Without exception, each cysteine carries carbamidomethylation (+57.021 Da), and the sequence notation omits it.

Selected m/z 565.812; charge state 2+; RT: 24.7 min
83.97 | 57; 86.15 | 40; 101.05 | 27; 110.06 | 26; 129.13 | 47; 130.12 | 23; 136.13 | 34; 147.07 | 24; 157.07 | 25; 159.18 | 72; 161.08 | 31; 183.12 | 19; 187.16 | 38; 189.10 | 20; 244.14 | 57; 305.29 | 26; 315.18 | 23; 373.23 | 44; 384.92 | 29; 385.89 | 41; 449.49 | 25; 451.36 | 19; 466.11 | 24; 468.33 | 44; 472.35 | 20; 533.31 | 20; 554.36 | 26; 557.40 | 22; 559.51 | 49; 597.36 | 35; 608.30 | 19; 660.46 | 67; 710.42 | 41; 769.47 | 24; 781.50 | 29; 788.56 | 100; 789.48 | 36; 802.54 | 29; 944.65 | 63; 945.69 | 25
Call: SVGVQTSVPTR
Probability correct: 99%
Mods: none; Explained intensity: 45%; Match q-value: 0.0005; Protein: Phosphatidyl serine synthase (TGME49_261480, S8F7P5); Order taken from the database: S1-V2, P9-R11
Fragment matches: 788.56 y7+, 159.18 a2+, 660.46 y6+, 944.65 y9+, 244.14 b3+, 559.51 y5+, 373.23 y3+, 187.16 b2+, 789.48 y7+ M+1, 554.36 b6-H2O+, 945.69 y9+ M+1, 157.07 y1-H2O+, 315.18 a4+, 472.35 y4+

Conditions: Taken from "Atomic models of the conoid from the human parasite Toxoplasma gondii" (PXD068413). Organism: Toxoplasma gondii. Isolated conoid preparation run on 12% Bis-Tris SDS-PAGE, lanes cut into three sections and pooled, in-gel trypsin digestion; 2 h gradient on C18 CSH nanocolumn, Orbitrap Eclipse OT-IT-HCD. Proteolytic enzyme: trypsin. Instrument: Orbitrap Eclipse. Expect fragment mass errors of up to 0.5 m/z.